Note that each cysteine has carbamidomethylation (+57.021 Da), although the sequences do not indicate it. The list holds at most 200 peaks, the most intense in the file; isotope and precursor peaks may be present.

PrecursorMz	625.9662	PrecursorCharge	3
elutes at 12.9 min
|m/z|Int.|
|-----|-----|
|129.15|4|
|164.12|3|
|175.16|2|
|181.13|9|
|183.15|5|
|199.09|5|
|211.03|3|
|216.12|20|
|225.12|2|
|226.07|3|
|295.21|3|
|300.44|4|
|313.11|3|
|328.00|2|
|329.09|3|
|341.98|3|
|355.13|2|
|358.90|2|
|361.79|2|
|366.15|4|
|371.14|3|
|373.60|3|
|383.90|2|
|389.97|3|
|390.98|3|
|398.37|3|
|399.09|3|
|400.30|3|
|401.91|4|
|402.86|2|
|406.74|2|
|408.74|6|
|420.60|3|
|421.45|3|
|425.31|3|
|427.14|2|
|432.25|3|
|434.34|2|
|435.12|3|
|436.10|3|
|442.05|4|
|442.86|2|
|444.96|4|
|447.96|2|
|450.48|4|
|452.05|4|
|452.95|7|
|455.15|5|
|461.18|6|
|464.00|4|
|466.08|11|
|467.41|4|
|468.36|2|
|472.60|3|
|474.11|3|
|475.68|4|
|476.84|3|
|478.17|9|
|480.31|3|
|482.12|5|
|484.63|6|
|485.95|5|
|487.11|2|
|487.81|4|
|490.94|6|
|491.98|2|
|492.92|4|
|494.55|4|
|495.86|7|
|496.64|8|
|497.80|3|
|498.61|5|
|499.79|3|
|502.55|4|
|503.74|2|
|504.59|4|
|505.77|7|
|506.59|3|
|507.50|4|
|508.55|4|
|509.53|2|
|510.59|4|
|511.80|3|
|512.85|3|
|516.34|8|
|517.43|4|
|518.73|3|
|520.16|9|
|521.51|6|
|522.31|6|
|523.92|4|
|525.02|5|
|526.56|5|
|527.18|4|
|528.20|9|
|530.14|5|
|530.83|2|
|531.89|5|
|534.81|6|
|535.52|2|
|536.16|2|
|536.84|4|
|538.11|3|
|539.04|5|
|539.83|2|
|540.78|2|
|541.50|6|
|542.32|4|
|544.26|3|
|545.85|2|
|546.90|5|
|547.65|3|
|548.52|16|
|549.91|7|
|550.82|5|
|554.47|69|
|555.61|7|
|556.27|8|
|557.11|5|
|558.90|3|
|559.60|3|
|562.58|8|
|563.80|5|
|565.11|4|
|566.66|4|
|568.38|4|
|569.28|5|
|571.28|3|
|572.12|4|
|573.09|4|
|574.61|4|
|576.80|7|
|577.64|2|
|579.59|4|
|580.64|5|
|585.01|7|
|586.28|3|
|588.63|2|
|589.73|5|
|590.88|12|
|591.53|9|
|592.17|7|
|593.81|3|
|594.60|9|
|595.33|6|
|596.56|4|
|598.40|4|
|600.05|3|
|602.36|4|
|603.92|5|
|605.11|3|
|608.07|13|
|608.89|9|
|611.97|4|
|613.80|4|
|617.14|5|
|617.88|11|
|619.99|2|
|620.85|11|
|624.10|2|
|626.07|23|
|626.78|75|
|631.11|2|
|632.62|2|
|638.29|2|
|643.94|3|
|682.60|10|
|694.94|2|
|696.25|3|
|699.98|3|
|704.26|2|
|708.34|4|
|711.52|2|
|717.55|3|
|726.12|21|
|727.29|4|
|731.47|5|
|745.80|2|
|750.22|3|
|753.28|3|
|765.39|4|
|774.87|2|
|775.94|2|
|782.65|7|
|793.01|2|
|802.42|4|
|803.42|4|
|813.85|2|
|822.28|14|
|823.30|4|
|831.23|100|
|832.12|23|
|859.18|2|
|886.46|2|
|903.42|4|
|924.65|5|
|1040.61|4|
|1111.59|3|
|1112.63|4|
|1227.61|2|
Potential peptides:
1. SQPLSHDAHTAHQFGSR [99%]
Modified residues: none | Theoretical neutral mass: 1874.8772 Da | Mass error: -0.2 ppm | Matched intensity: 24% | Source protein: Methyltransferase type 11 (Mchl_5219, B7KVP6) | Protein positions: 2-18 | Taxon: Methylorubrum extorquens | Observed mass: 1874.877 Da | Residues the ladder does not order: S1-Q2, P3-L4, H6-D7, G15-S16
Fragment assignments:
ion	m/z
y1	175.16
b2	216.12
y4	466.08
b14³⁺	520.16
y15³⁺	554.47
y5	594.60
y12²⁺	682.60
y13²⁺	726.12
y6	731.47
b7	765.39
y7	802.42
y15²⁺	831.23
y8	903.42
y9	1040.61
y10	1111.59

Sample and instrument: Material from Methylorubrum extorquens PA1 was analysed. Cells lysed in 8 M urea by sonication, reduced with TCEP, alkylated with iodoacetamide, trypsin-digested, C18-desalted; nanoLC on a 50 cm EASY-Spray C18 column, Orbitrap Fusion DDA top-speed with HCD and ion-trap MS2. Conditions of this sample: strain: PA1; material: bacterial cells. The sample was digested using trypsin. Acquired on Orbitrap Fusion with HCD. MS2 resolution: low (0.5 m/z tolerance).